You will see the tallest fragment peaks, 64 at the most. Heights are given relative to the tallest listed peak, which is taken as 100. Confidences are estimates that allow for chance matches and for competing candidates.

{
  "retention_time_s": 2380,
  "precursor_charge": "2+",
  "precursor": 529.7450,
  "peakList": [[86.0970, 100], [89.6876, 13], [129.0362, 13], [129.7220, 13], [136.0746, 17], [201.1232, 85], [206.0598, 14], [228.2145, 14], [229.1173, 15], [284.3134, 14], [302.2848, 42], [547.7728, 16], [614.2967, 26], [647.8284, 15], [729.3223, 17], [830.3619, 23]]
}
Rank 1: DLTDYLM[Dioxidation]R (40%) / other (60%)
Neutral mass: 1057.475 Da
Peaks accounted for: 614.2967 -> y4, 729.3223 -> y5, 830.3619 -> y6, 229.1173 -> b2, 201.1232 -> a2, 86.0970 -> imm. L/I, 136.0746 -> imm. Y

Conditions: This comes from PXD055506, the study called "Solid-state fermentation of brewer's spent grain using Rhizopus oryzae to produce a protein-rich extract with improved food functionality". Species in the dataset: Hordeum vulgare and Rhizopus arrhizus. Brewer's spent grain, a brewing side stream, was fermented in solid state with the edible fungus Rhizopus oryzae to make a protein-rich extract for food use. Proteomics characterised the protein composition of raw and fermented spent grain and of protein extracts made from fermented and non-fermented grain, including different fermentation times. The sample: treatment: solid-state fermentation with Rhizopus oryzae; material: brewer's spent grain. Protein digestion was performed with trypsin. These are HCD spectra acquired on Q Exactive HF.